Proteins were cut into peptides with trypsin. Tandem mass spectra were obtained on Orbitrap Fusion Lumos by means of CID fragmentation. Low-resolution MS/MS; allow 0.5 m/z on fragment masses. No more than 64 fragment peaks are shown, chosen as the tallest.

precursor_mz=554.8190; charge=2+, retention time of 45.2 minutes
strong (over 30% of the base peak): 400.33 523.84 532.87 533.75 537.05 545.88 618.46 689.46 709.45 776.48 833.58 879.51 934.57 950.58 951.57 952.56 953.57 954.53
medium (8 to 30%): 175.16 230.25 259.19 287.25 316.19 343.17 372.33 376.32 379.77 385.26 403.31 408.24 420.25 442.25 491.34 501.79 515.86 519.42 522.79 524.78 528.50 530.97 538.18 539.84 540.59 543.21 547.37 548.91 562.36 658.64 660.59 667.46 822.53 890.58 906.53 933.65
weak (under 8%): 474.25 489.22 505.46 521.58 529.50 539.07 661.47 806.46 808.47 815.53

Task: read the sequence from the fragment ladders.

From precursor m/z 554.8190 and charge 2+, the neutral mass comes to 1107.623 Da.

y ions read from the C-terminal end; the starting point is water plus a proton (19.018):
y1 175.16: +156.14 = R
y? 420.25: +245.09 = a gap that could be M + N
y? 491.34: +71.09 = A
y? 562.36: +71.02 = A
y? 709.45: +147.09 = F
y? 822.53: +113.08 = L/I
Gap from the last y ion to MH+: 286.10 = G with the terminal +229.16

b ions: N-terminus first, starting mass one proton (1.007):
b1 287.25: +286.24 = G with the terminal +229.16
b2 400.33: +113.08 = L/I
b3 547.37: +147.04 = F
b4 618.46: +71.09 = A
b5 689.46: +71.00 = A
b6 776.48: +87.02 = S
b7 833.58: +57.10 = G
b8 934.57: +100.99 = T
Remaining mass between the last b ion and MH+ - H2O: 156.05 = R

Sequence matched: [+229.1629]-GLFAASGTR (theoretical mass 1107.624 Da). Note that the steps do not separate L from I.

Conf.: firm, 99%
Fragment assignments: [(175.16, "y1"), (259.19, "y2-NH3 or a1"), (287.25, "b1"), (316.19, "y3-NH3"), (372.33, "a2"), (400.33, "b2"), (420.25, "y4"), (474.25, "y5-NH3"), (491.34, "y5"), (519.42, "a3"), (545.88, "prec-H2O++"), (547.37, "b3"), (562.36, "y6"), (618.46, "b4"), (689.46, "b5"), (709.45, "y7"), (776.48, "b6"), (815.53, "b7-H2O"), (822.53, "y8"), (833.58, "b7"), (906.53, "a8"), (934.57, "b8")]